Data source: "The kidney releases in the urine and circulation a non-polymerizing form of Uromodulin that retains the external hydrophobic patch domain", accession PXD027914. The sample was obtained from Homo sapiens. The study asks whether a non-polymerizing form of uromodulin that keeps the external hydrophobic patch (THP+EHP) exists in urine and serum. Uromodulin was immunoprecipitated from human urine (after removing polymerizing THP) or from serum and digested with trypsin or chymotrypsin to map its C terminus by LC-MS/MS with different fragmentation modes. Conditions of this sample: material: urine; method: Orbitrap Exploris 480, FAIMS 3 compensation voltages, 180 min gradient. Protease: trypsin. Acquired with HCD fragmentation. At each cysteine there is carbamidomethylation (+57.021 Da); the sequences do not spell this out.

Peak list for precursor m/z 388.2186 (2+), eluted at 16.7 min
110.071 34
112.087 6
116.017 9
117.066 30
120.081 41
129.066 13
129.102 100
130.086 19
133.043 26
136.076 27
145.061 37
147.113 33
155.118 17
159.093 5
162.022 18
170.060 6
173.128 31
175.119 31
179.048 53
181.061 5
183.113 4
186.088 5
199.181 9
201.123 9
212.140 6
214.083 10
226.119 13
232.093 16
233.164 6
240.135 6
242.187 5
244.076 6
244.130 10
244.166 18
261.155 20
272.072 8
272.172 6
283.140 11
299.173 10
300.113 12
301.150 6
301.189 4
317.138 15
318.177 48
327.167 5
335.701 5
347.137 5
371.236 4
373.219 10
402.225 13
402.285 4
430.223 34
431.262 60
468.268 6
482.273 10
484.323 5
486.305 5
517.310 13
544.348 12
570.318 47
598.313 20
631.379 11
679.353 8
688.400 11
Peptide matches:
- SGSILGNK [tentative, 50%]
- SGSLIGNK [tentative, 50%]
The sequence fits with Ile and with Leu.
Observed mass: 774.423 Da
What each peak is for the leading candidate:
117.066: a2
129.102: y1-H2O
130.086: y1-NH3
145.061: b2
147.113: y1
214.083: b3-H2O
232.093: b3
244.130: y2-NH3
261.155: y2
301.150: y3-NH3
318.177: y3
327.167: b4-H2O
335.701: y7-H2O 2+
431.262: y4
544.348: y5
631.379: y6
688.400: y7